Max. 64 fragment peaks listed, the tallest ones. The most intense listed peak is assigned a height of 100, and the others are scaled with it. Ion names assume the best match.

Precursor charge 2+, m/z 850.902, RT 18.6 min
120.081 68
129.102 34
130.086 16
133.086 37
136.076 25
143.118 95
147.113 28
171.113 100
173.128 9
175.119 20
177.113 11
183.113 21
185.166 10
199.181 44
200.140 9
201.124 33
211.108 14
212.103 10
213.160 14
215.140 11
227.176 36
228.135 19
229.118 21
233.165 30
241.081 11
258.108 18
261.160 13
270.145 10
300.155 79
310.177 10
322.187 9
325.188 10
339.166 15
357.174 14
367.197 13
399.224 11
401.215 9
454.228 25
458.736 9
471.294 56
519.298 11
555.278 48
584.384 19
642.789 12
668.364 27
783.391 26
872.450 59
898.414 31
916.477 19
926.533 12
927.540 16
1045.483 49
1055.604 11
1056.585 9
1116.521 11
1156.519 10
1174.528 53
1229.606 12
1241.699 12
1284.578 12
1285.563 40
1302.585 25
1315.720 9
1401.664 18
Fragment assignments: 147.113: y1 +K, 310.177: y2 +Y, 367.197: y3 +G, 454.228: y4 +S, 555.278: y5 +T, 668.364: y6 +I, 783.391: y7 +D, 898.414: y8 +D, 1045.483: y9 +F, 1174.528: y10 +E, 1302.585: y11 +Q, 1401.664: y12 +V, 171.113: b2 +AV, 300.155: b3 +E, 399.224: b4 +V, 129.102: y1-H2O, 130.086: y1-NH3, 1156.519: y10-H2O, 1284.578: y11-H2O, 1285.563: y11-NH3, 642.789: y11-H2O²⁺, 143.118: a2, 200.140: VQ-CO internal, 201.124: VE-CO internal, 211.108: VE-H2O internal, 215.140: IT internal, 228.135: VQ internal, 229.118: VE internal, 258.108: QE internal, 339.166: EVQ-H2O internal, 357.174: EVQ internal, 120.081: F immonium, 136.076: Y immonium
Assignment: AVEVQEFDDITSGYK (confident)
Elemental formula: C75H113N17O28
Monoisotopic mass: 1699.7941 Da
Bond coverage: 13 of 14
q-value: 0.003

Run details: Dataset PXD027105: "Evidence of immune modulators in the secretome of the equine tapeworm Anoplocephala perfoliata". Conditions of this sample: organism: Anoplocephala perfoliata; material: excretory-secretory products (culture supernatant of adult worms); medium: supplemented DMEM; time: 5 h in vitro maintenance. The enzyme used for digestion was trypsin. What were the spectra measured on? Q Exactive HF.